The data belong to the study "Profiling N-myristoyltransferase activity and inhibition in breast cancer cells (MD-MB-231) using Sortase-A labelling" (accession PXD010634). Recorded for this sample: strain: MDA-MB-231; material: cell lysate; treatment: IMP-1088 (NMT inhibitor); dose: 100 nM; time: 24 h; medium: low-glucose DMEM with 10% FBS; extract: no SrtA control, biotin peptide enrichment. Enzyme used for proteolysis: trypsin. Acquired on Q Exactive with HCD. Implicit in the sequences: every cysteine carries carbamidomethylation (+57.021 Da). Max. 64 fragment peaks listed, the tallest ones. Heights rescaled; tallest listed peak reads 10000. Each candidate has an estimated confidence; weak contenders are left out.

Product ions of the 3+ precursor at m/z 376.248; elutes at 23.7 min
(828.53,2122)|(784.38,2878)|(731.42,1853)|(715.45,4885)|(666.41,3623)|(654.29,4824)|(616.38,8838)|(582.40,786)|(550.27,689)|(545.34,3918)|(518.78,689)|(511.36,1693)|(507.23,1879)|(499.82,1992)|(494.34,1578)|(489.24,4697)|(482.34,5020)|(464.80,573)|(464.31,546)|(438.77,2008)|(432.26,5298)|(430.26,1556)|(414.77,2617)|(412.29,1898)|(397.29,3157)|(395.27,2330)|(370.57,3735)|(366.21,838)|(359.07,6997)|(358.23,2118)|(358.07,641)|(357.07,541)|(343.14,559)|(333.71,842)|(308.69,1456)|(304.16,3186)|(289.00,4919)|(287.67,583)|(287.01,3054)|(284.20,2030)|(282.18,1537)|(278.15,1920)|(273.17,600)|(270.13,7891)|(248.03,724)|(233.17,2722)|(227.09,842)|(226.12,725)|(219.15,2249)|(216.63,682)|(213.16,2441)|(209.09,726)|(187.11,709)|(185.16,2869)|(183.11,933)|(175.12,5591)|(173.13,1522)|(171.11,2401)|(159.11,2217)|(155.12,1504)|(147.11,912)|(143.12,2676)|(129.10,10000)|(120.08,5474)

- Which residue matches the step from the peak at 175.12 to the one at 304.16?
  The spacing comes out at 129.04. That corresponds to glutamate (E), residue mass 129.04.

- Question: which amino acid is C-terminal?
  R, arginine.

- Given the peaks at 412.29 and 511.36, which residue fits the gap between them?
  With a residue mass of 99.07, valine (V) matches the gap of 99.07.

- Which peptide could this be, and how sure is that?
  - KAVLVALKER (near certain, 99%)

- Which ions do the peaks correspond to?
  175.12 y1 | 183.11 b2-NH3 | 216.63 y3++ | 273.17 y4++ | 282.18 b3-NH3 | 284.20 internal AVL | 304.16 y2 | 308.69 y5++ | 358.23 y6++ | 370.57 precursor-NH3+++ | 395.27 b4-NH3 | 412.29 b4 | 414.77 y7++ | 432.26 y3 | 464.31 y8++ | 494.34 b5-NH3 | 499.82 y9++ | 511.36 b5 | 545.34 y4 | 582.40 b6 | 616.38 y5 | 715.45 y6 | 828.53 y7